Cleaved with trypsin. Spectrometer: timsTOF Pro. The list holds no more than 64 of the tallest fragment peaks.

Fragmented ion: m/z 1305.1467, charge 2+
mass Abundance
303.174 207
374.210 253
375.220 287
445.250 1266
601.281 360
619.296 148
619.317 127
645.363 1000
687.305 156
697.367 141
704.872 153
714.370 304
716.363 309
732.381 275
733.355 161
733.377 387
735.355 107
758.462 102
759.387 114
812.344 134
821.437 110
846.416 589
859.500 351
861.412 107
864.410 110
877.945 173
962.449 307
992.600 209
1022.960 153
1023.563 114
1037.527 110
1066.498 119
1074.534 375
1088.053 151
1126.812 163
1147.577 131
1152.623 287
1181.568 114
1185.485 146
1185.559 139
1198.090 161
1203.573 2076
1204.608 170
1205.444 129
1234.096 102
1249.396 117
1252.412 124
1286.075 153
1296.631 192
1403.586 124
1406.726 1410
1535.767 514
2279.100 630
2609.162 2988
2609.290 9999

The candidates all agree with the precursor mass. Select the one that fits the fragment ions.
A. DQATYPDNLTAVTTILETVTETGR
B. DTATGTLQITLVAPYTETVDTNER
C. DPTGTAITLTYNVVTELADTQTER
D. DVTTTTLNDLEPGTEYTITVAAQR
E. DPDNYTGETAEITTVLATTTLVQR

D. Tally of matched b and y ions: 0 for A, 1 for B, 0 for C, 15 for D and 2 for E.

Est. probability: 99%
Labelled peaks: prec = 2609.290; b11 = 1203.573; y13 = 1406.726; y4 = 445.250; y6 = 645.363; b8 = 846.416; y14 = 1535.767; b10 = 1074.534; b6-H2O = 601.281; y8 = 859.500; b7-H2O = 714.370; b7 = 732.381; y3 = 374.210; y2 = 303.174; prec-NH3²⁺ = 1296.631; y22²⁺ = 1198.090; y20-H2O²⁺ = 1088.053; b6 = 619.296; b11-H2O = 1185.559; y21²⁺ = 1147.577; y14-H2O²⁺ = 759.387; y19-H2O²⁺ = 1037.527; y7 = 758.462